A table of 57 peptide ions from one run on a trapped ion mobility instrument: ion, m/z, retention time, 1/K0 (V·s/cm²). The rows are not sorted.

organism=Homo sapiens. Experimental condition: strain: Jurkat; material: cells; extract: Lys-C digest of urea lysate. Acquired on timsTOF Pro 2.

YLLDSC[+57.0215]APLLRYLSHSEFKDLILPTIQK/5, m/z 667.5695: 48.9 min, 1/K0 0.959
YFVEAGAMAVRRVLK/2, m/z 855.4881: 32.9 min, 1/K0 1.173
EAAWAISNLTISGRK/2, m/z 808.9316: 33.5 min, 1/K0 1.086
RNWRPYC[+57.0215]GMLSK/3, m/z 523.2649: 24.0 min, 1/K0 0.852
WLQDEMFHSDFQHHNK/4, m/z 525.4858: 28.6 min, 1/K0 0.794
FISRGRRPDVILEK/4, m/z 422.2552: 20.9 min, 1/K0 0.781
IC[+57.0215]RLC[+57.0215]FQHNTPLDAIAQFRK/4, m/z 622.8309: 34.0 min, 1/K0 0.893
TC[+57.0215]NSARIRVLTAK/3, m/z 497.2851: 19.0 min, 1/K0 0.790
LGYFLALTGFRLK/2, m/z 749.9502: 44.6 min, 1/K0 1.091
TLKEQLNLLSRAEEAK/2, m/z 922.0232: 29.9 min, 1/K0 1.206
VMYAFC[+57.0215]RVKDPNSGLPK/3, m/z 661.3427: 26.8 min, 1/K0 0.908
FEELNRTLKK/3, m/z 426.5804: 19.3 min, 1/K0 0.718
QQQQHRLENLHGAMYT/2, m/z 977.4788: 21.1 min, 1/K0 1.138
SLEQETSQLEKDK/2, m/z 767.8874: 23.1 min, 1/K0 1.058
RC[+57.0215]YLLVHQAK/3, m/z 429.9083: 19.2 min, 1/K0 0.758
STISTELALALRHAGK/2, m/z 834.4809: 33.9 min, 1/K0 1.124
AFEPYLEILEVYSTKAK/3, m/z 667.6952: 46.1 min, 1/K0 0.919
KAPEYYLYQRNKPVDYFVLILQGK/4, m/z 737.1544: 44.1 min, 1/K0 0.929
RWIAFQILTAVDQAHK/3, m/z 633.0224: 41.4 min, 1/K0 0.924
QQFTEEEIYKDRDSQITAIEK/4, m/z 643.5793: 28.3 min, 1/K0 0.894
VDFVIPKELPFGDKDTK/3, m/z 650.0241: 36.9 min, 1/K0 0.920
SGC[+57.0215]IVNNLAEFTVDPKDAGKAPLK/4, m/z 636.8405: 35.2 min, 1/K0 0.919
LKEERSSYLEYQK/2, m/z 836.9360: 19.6 min, 1/K0 1.090
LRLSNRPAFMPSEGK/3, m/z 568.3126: 25.4 min, 1/K0 0.875
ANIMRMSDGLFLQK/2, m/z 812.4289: 35.0 min, 1/K0 1.097
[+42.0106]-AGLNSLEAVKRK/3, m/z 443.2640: 25.8 min, 1/K0 0.729
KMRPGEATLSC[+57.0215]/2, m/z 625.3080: 17.7 min, 1/K0 0.924
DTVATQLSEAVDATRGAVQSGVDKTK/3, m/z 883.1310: 37.8 min, 1/K0 1.135
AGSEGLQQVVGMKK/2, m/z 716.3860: 24.5 min, 1/K0 1.015
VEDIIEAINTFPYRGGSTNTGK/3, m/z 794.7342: 43.1 min, 1/K0 0.994
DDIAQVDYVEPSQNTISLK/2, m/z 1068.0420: 35.1 min, 1/K0 1.199
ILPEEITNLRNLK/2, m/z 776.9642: 33.8 min, 1/K0 1.089
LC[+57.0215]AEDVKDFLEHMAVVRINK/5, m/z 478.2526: 43.8 min, 1/K0 0.829
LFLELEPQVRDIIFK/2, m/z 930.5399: 45.7 min, 1/K0 1.182
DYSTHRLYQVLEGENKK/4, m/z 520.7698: 27.4 min, 1/K0 0.801
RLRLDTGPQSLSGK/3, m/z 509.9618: 22.0 min, 1/K0 0.822
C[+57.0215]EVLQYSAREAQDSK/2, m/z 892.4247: 22.3 min, 1/K0 1.117
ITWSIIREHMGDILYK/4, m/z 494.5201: 39.4 min, 1/K0 0.810
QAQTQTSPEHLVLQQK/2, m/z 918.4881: 23.5 min, 1/K0 1.141
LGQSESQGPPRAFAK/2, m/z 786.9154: 20.3 min, 1/K0 1.092
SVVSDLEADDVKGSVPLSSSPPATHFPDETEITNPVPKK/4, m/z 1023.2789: 35.4 min, 1/K0 1.179
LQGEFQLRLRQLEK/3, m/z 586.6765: 29.9 min, 1/K0 0.836
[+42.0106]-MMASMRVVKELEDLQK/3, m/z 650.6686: 45.7 min, 1/K0 0.922
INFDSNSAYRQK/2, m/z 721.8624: 21.2 min, 1/K0 1.027
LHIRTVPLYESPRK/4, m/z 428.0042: 23.2 min, 1/K0 0.768
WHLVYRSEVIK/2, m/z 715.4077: 27.0 min, 1/K0 1.022
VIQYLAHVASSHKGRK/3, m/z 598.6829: 18.8 min, 1/K0 0.863
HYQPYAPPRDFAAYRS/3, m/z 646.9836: 25.6 min, 1/K0 0.908
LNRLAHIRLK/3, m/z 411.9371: 19.2 min, 1/K0 0.733
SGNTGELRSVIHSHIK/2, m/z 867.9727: 21.9 min, 1/K0 1.154
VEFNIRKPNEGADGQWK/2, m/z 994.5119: 25.9 min, 1/K0 1.154
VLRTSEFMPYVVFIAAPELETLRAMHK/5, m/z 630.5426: 49.2 min, 1/K0 0.888
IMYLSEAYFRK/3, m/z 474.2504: 32.7 min, 1/K0 0.792
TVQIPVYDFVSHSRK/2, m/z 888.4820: 32.6 min, 1/K0 1.163
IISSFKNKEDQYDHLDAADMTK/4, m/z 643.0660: 25.9 min, 1/K0 0.934
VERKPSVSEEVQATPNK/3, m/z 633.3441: 17.1 min, 1/K0 0.852
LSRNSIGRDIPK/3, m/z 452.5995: 19.3 min, 1/K0 0.799